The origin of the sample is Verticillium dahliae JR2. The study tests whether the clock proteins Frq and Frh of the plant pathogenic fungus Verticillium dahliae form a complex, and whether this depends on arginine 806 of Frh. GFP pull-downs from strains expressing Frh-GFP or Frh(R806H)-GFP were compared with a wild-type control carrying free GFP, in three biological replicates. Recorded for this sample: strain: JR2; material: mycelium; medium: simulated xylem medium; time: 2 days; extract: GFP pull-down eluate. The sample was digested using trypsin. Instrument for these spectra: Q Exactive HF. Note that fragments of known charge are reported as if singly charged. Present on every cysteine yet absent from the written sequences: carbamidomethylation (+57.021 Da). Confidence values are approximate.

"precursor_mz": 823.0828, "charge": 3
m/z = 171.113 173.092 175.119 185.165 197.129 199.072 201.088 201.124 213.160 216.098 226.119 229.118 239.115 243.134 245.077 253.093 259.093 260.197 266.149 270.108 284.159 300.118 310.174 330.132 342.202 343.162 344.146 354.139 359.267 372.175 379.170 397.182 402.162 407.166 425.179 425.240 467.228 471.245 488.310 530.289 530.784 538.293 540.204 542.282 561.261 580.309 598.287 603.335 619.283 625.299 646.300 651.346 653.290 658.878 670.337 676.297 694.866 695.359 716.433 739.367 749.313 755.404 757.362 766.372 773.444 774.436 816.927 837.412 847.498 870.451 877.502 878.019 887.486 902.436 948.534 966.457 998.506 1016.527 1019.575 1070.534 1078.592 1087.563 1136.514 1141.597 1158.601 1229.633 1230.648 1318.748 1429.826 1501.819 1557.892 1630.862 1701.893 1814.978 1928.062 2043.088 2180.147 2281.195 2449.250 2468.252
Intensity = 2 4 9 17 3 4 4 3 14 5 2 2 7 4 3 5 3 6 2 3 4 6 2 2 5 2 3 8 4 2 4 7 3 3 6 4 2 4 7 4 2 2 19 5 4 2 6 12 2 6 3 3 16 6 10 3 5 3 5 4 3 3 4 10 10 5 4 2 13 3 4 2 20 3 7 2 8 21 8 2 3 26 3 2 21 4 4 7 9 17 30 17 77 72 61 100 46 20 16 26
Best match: ADTHDLLAEISLENERFPAAVR, 90%
Modifications: none
Elemental formula: C107H171N31O36
Calculated mass: 2466.2503 Da
Error: -9.6 ppm
Explained intensity: 55%
Cleavages seen: 12 of 21
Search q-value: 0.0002
Assignments:
mz,ion
171.113,AV internal
173.092,AE-CO internal
175.119,y1
201.088,AE internal
201.124,IS internal
229.118,DL internal
239.115,TH internal
243.134,EI internal
253.093,HD internal
270.108,b3-H2O
342.202,DLL internal
354.139,DTH internal
397.182,a4
407.166,b4-H2O
425.179,b4
467.228,THDL internal
530.289,y9^2
540.204,b5
625.299,a6
651.346,y11^2
653.290,b6
694.866,y12^2
766.372,b7
837.412,b8
966.457,b9
1501.819,y13
1630.862,y14
1701.893,y15
1814.978,y16
1928.062,y17
2043.088,y18
2180.147,y19
2281.195,y20